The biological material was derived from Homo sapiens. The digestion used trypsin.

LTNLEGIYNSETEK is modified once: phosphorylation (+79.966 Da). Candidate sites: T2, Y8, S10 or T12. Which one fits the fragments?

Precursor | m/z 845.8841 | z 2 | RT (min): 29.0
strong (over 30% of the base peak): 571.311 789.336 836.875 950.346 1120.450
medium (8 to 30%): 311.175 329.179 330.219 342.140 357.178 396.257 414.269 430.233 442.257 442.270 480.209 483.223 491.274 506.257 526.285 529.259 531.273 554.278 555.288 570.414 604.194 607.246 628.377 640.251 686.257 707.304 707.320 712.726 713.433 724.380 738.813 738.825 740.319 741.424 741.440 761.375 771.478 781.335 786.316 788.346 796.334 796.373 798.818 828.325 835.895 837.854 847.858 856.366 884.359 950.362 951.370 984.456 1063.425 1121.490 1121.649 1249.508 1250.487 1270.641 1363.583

Answer: Y8 (LTNLEGIY[Phospho]NSETEK). ion(s): y6 at 707.320 and b8 at 984.456 | fits: Y8 | does not fit: S10. Y8 accounts for y6 at 707.320 and b8 at 984.456, which T12 cannot do. A fit to b5 at 571.311, y7 at 950.346 and y9 at 1120.450 is obtained with Y8 and not with T2.

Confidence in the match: confident, 99%
Assigned peaks: 311.175 is b3-18, 329.179 is b3, 357.178 is int. NLE, 414.269 is a4, 442.270 is b4, 554.278 is b5-17, 571.311 is b5, 707.320 is y6, 724.380 is b7-17, 738.813 is y12(2+), 741.424 is b7, 789.336 is y13(2+), 836.875 is precursor-18(2+), 950.346 is y7, 984.456 is b8, 1063.425 is y8, 1120.450 is y9, 1249.508 is y10